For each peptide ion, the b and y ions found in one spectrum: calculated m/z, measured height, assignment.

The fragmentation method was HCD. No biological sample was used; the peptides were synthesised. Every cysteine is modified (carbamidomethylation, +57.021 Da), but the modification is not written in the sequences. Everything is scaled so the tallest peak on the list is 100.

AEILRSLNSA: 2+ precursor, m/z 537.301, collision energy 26
  177.087 <56> (y(2))
  201.087 <100> (b(2))
  291.130 <15> (y(3))
  314.171 <30> (b(3))
  392.240 <2> (b(7)^2)
  404.214 <1> (y(4))
  427.255 <4> (b(4))
  437.261 <17> (y(8)^2)
  449.261 <11> (b(8)^2)
  491.246 <4> (y(5))
  492.777 <22> (b(9)^2)
  501.783 <2> (y(9)^2)
  583.356 <18> (b(5))
  647.347 <35> (y(6))
  670.388 <8> (b(6))
  760.431 <66> (y(7))
  783.472 <50> (b(7))
  873.515 <82> (y(8))
  897.515 <65> (b(8))
  984.547 <6> (b(9))
  1002.558 <3> (y(9))

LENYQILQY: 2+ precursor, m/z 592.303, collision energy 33
  182.081 <100> (y(1))
  243.134 <27> (b(2))
  310.140 <27> (y(2))
  357.177 <27> (b(3))
  423.224 <11> (y(3))
  520.240 <24> (b(4))
  648.299 <55> (b(5))
  761.383 <54> (b(6))
  874.467 <12> (b(7))

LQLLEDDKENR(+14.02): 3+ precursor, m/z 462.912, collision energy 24
  242.150 <19> (b(2))
  280.661 <1> (y(4)^2)
  303.178 <2> (y(2))
  338.175 <8> (y(5)^2)
  355.234 <3> (b(3))
  395.688 <2> (y(6)^2)
  432.220 <2> (y(3))
  460.209 <9> (y(7)^2)
  516.751 <23> (y(8)^2)
  560.315 <2> (y(4))
  573.293 <100> (y(9)^2)
  637.323 <18> (y(10)^2)
  675.342 <2> (y(5))
  790.369 <3> (y(6))
  919.412 <4> (y(7))
  1032.496 <1> (y(8))

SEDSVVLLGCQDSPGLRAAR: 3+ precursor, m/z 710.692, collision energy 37
  175.119 <27> (y(1))
  217.082 <52> (b(2))
  317.193 <9> (y(3))
  332.109 <30> (b(3))
  370.730 <8> (y(7)^2)
  414.246 <100> (y(8)^2)
  419.141 <13> (b(4))
  518.209 <7> (b(5))
  535.789 <4> (y(10)^2)
  615.804 <12> (y(11)^2)
  644.315 <84> (y(12)^2)
  700.857 <53> (y(13)^2)
  757.399 <58> (y(14)^2)
  806.933 <88> (y(15)^2)
  827.485 <34> (y(8))
  856.467 <14> (y(16)^2)
  899.983 <13> (y(17)^2)
  907.441 <4> (b(17)^2)
  957.497 <19> (y(18)^2)
  1230.601 <5> (y(11))

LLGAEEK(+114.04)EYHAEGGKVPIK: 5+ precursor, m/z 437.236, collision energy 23
  147.113 <33> (y(1))
  179.128 <22> (y(3)^2)
  227.175 <84> (b(2))
  228.663 <13> (y(4)^2)
  260.197 <4> (y(2))
  284.197 <6> (b(3))
  345.870 <4> (y(10)^3)
  349.732 <13> (y(7)^2)
  355.234 <6> (b(4))
  357.250 <66> (y(3))
  400.224 <31> (y(11)^3)
  428.232 <11> (b(7)^2)
  443.238 <17> (y(12)^3)
  449.771 <14> (y(9)^2)
  456.318 <10> (y(4))
  484.277 <8> (b(5))
  523.951 <38> (y(13)^3)
  566.965 <40> (y(14)^3)
  599.833 <15> (y(11)^2)
  609.979 <82> (y(15)^3)
  633.658 <54> (y(16)^3)
  641.658 <6> (b(17)^3)
  652.666 <100> (y(17)^3)
  664.354 <14> (y(12)^2)
  785.423 <9> (y(13)^2)
  849.944 <6> (y(14)^2)

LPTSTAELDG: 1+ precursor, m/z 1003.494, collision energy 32
  191.066 <5> (y(2))
  211.144 <25> (b(2))
  312.192 <31> (b(3))
  399.224 <13> (b(4))
  500.271 <18> (b(5))
  571.309 <24> (b(6))
  700.351 <100> (b(7))
  813.435 <17> (b(8))
  890.410 <12> (y(9))
  928.462 <24> (b(9))

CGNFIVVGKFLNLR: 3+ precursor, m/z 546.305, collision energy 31
  175.119 <28> (y(1))
  218.059 <44> (b(2))
  332.102 <40> (b(3))
  395.750 <7> (y(6)^2)
  402.246 <13> (y(3))
  424.261 <45> (y(7)^2)
  473.795 <79> (y(8)^2)
  479.171 <30> (b(4))
  515.330 <42> (y(4))
  523.329 <97> (y(9)^2)
  579.872 <57> (y(10)^2)
  592.255 <13> (b(5))
  653.406 <53> (y(11)^2)
  662.398 <97> (y(5))
  710.427 <63> (y(12)^2)
  738.938 <65> (y(13)^2)
  790.493 <29> (y(6))
  847.515 <100> (y(7))
  946.583 <67> (y(8))
  1045.652 <33> (y(9))

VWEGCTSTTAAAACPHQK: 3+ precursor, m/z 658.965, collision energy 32
  147.113 <15> (y(1))
  275.171 <16> (y(2))
  286.155 <100> (b(2))
  370.679 <4> (y(6)^2)
  406.198 <8> (y(7)^2)
  412.230 <17> (y(3))
  415.198 <9> (b(3))
  441.716 <7> (y(8)^2)
  477.235 <9> (y(9)^2)
  509.283 <87> (y(4))
  527.759 <8> (y(10)^2)
  578.282 <7> (y(11)^2)
  621.798 <11> (y(12)^2)
  632.250 <2> (b(5))
  669.314 <39> (y(5))
  672.322 <8> (y(13)^2)
  740.351 <72> (y(6))
  752.338 <8> (y(14)^2)
  780.848 <31> (y(15)^2)
  811.388 <90> (y(7))
  845.370 <45> (y(16)^2)
  882.425 <88> (y(8))
  938.409 <8> (y(17)^2)
  953.462 <60> (y(9))
  1054.510 <41> (y(10))
  1155.557 <22> (y(11))
  1242.590 <19> (y(12))
  1343.637 <7> (y(13))

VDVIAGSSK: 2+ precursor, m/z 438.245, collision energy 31
  147.113 <7> (y(1))
  215.103 <63> (b(2))
  234.145 <15> (y(2))
  314.171 <22> (b(3))
  321.177 <14> (y(3))
  378.198 <38> (y(4))
  449.235 <100> (y(5))
  562.320 <78> (y(6))
  661.388 <67> (y(7))
  776.415 <61> (y(8))

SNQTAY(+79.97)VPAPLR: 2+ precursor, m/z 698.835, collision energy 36
  175.119 <17> (y(1))
  202.082 <22> (b(2))
  288.203 <2> (y(2))
  330.141 <9> (b(3))
  385.256 <43> (y(3))
  431.188 <4> (b(4))
  456.293 <7> (y(4))
  553.346 <100> (y(5))
  652.414 <33> (y(6))
  895.444 <48> (y(7))
  966.481 <63> (y(8))
  1067.529 <56> (y(9))

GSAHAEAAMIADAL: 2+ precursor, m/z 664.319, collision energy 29
  132.102 <9> (y(1))
  203.139 <21> (y(2))
  318.166 <5> (y(3))
  389.203 <2> (y(4))
  413.679 <100> (b(9)^2)
  470.221 <31> (b(10)^2)
  502.287 <1> (y(5))
  505.740 <15> (b(11)^2)
  563.253 <24> (b(12)^2)
  598.772 <2> (b(13)^2)
  826.351 <71> (b(9))
  939.435 <13> (b(10))
  1010.472 <8> (b(11))
  1125.499 <9> (b(12))
  1196.536 <3> (b(13))

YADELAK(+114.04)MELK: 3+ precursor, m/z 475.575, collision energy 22
  147.113 <27> (y(1))
  235.108 <40> (b(2))
  260.197 <38> (y(2))
  260.644 <2> (y(4)^2)
  350.135 <11> (b(3))
  381.713 <35> (y(5)^2)
  389.239 <16> (y(3))
  417.231 <29> (y(6)^2)
  453.222 <7> (b(7)^2)
  473.773 <28> (y(7)^2)
  479.177 <26> (b(4))
  518.742 <1> (b(8)^2)
  520.280 <68> (y(4))
  538.294 <10> (y(8)^2)
  583.263 <6> (b(9)^2)
  592.261 <25> (b(5))
  595.808 <100> (y(9)^2)
  631.326 <97> (y(10)^2)
  639.805 <3> (b(10)^2)
  663.298 <16> (b(6))
  762.418 <40> (y(5))
  833.455 <33> (y(6))
  905.436 <4> (b(7))
  946.539 <9> (y(7))
  1036.477 <2> (b(8))
  1075.582 <1> (y(8))
  1165.519 <3> (b(9))

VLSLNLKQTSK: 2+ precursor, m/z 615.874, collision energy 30
  147.113 <14> (y(1))
  213.160 <41> (b(2))
  234.145 <10> (y(2))
  300.192 <21> (b(3))
  335.193 <9> (y(3))
  409.740 <6> (y(7)^2)
  463.251 <12> (y(4))
  466.282 <16> (y(8)^2)
  509.798 <89> (y(9)^2)
  527.319 <4> (b(5))
  566.340 <49> (y(10)^2)
  591.346 <21> (y(5))
  640.403 <3> (b(6))
  704.430 <16> (y(6))
  818.473 <38> (y(7))
  896.556 <4> (b(8))
  931.557 <18> (y(8))
  997.604 <3> (b(9))
  1018.589 <100> (y(9))
  1084.636 <2> (b(10))
  1131.673 <7> (y(10))

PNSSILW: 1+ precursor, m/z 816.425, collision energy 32
  205.097 <8> (y(1))
  212.103 <68> (b(2))
  299.135 <100> (b(3))
  318.181 <18> (y(2))
  386.167 <97> (b(4))
  499.251 <60> (b(5))
  612.335 <26> (b(6))